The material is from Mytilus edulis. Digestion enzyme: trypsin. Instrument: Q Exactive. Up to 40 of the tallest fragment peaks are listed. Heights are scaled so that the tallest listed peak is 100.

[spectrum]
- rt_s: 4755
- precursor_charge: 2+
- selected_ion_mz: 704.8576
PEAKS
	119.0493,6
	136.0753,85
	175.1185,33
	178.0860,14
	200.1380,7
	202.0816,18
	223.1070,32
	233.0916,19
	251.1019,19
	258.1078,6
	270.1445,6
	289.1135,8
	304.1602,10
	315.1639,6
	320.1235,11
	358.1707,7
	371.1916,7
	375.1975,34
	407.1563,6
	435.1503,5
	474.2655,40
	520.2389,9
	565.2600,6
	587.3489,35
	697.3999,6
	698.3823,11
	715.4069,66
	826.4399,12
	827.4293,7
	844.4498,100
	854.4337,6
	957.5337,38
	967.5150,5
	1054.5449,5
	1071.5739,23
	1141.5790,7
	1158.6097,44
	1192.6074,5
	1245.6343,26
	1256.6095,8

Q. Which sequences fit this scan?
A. YSSNLEQIVAER (99%)

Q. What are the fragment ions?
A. y7+ at 844.4498, Y immonium at 136.0753, y6+ at 715.4069, y10+ at 1158.6097, y4+ at 474.2655, y8+ at 957.5337, y5+ at 587.3489, y3+ at 375.1975, y1+ at 175.1185, a2+ at 223.1070, y11+ at 1245.6343, y9+ at 1071.5739, b2+ at 251.1019, b2-H2O+ at 233.0916, internal-SN at 202.0816, y7-H2O+ at 826.4399, y6-NH3+ at 698.3823, b3-H2O+ at 320.1235, y2+ at 304.1602, internal-SSN at 289.1135, y10-NH3+ at 1141.5790, y7-NH3+ at 827.4293, internal-LEQ at 371.1916, y3-NH3+ at 358.1707, b5+ at 565.2600, internal-EQ at 258.1078, y6-H2O+ at 697.3999, internal-SNL at 315.1639, b4-NH3+ at 435.1503, y9-NH3+ at 1054.5449

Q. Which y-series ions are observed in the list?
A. y1, y2, y3, y4, y5, y6, y7, y8, y9, y10 and y11.

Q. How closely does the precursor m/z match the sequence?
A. The theoretical value, m/z 704.8570, yields a relative error of +0.9 ppm.

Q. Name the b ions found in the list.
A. b2 and b5.